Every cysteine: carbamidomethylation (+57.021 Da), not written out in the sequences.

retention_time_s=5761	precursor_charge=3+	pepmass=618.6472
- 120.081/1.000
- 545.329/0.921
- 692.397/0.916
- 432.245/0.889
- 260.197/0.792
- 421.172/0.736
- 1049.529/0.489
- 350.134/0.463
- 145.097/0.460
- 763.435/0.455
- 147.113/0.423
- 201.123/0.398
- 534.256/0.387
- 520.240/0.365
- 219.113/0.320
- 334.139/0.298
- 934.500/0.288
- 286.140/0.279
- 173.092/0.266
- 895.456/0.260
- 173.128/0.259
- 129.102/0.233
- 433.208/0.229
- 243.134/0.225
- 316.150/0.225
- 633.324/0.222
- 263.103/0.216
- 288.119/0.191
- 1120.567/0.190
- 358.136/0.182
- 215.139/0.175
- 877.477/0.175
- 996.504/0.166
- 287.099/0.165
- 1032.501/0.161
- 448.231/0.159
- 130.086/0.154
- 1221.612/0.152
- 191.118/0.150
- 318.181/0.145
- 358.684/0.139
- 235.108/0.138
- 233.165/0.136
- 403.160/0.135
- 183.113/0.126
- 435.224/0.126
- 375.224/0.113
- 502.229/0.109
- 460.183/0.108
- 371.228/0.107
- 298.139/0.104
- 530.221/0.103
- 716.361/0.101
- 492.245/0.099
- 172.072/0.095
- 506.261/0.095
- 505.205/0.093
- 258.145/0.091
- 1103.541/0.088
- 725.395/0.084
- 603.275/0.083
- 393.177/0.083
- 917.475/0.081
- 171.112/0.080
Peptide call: ISDFAVTADGNAFIGDIK, secure, 99%
PTMs: none
Calculated monoisotopic mass: 1852.9207 Da
Explained intensity: 83%
Backbone bonds with an ion: 15 of 17
Source protein: Inter-alpha-trypsin inhibitor heavy chain H1 (ITIH1, P19827)
Protein's organism: Homo sapiens
Ion assignments: 120.081 -> imm F, 129.102 -> y1-H2O, 130.086 -> y1-NH3, 145.097 -> int TA-CO, 147.113 -> y1, 171.112 -> int AV, 172.072 -> int GN, 173.092 -> int TA, 173.128 -> a2, 183.113 -> b2-H2O, 191.118 -> int FA-CO, 201.123 -> b2, 219.113 -> int FA, 235.108 -> int DF-CO, 260.197 -> y2, 263.103 -> int DF, 286.140 -> int IGD, 287.099 -> int DGN, 288.119 -> int TAD, 298.139 -> b3-H2O, 316.150 -> b3, 318.181 -> int FAV, 334.139 -> int DFA, 350.134 -> int SDF, 358.136 -> int ADGN, 375.224 -> y3, 421.172 -> int SDFA, 432.245 -> y4, 433.208 -> int DFAV, 506.261 -> a5, 534.256 -> b5, 545.329 -> y5, 633.324 -> b6, 692.397 -> y6, 716.361 -> b7-H2O, 763.435 -> y7, 877.477 -> y8, 917.475 -> y9-NH3, 934.500 -> y9, 1032.501 -> y10-NH3, 1049.529 -> y10, 1103.541 -> y11-NH3, 1120.567 -> y11, 1221.612 -> y12

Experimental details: Taxon: Homo sapiens. The data were collected using HCD fragmentation.